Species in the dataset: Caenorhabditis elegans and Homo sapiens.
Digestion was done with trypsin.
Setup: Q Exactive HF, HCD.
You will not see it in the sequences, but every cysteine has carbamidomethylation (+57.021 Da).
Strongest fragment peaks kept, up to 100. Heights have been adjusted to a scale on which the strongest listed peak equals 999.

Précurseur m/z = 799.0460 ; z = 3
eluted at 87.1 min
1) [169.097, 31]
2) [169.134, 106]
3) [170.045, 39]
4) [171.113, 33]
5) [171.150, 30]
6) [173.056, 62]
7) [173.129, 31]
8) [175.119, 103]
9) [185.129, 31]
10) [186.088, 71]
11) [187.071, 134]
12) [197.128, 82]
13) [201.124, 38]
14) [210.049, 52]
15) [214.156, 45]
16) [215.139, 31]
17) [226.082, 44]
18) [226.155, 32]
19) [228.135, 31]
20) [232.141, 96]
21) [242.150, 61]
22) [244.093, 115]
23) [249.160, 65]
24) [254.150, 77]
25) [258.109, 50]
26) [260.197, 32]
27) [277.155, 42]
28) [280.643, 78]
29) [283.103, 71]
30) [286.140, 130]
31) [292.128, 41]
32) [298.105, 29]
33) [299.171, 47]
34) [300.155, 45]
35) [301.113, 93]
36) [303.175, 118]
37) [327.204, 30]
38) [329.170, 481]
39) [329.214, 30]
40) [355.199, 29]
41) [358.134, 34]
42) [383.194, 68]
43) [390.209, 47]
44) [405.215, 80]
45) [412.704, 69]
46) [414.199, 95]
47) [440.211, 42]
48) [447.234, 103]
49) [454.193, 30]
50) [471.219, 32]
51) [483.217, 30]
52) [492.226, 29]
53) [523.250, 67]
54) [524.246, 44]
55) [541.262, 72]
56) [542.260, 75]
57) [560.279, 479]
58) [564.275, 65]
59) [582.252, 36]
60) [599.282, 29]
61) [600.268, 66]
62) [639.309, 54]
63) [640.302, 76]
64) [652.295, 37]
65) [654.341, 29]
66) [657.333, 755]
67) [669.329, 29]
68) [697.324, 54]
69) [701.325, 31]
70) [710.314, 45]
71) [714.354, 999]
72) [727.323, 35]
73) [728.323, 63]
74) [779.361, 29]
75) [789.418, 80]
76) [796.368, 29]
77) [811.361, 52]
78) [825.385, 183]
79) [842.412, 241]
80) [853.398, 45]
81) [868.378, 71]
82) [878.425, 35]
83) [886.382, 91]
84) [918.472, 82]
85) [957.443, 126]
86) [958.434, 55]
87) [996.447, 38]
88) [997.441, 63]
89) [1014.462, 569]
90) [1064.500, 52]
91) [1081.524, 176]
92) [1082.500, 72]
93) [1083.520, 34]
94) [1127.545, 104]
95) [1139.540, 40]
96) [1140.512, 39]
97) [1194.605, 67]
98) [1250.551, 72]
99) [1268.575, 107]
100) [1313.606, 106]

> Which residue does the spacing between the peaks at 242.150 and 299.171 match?
Taking the difference yields 57.021, in agreement with glycine (G), residue mass 57.021.

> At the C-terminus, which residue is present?
Arginine, symbol R.

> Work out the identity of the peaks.
175.119 y1 +R; 232.141 y2 +G; 303.175 y3 +A; 390.209 y4 +S; 447.234 y5 +G; 560.279 y6 +P[+15.9949]; 280.643 y6++; 657.333 y7 +P; 329.170 y7++; 714.354 y8 +G; 842.412 y9 +Q; 957.443 y10 +D; 1014.462 y11 +G; 1127.545 y12 +I; 564.275 y12++; 1313.606 y14 +GE; 242.150 b3 +GAL; 299.171 b4 +G; 414.199 b5 +D; 542.260 b6 +Q; 599.282 b7 +G; 728.323 b8 +E; 886.382 b10 +TG; 1082.500 b12 +PV; 1139.540 b13 +G; 1268.575 b14 +E; 640.302 y7-NH3; 697.324 y8-NH3; 825.385 y9-NH3; 412.704 y9-H2O++; 996.447 y11-H2O; 997.441 y11-NH3; 524.246 b6-H2O; 582.252 b7-NH3; 710.314 b8-H2O; 811.361 b9-H2O; 868.378 b10-H2O; 1064.500 b12-H2O; 1250.551 b14-H2O; 214.156 a3; 169.134 internal PV-CO; 171.113 internal LG; 173.056 internal GD; 185.129 internal AL; 186.088 internal QG; 187.071 internal GE; 197.128 internal PV; 244.093 internal DQ; 254.150 internal GPV; 258.109 internal P[+15.9949]GS; 286.140 internal LGD; 300.155 internal GEI; 301.113 internal GDQ; 355.199 internal TGPV; 358.134 internal GDQG; 383.194 internal PVGE; 483.217 internal PP[+15.9949]GSAG

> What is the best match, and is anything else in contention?
GALGDQGETGPVGEIGDQGPP[+15.9949]GSAGR
P(correct): 90%

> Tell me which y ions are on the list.
y1, y2, y3, y4, y5, y6, y7, y8, y9, y10, y11, y12 and y14.

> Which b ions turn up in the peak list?
b3, b4, b5, b6, b7, b8, b10, b12, b13 and b14.

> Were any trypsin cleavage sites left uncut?
None present.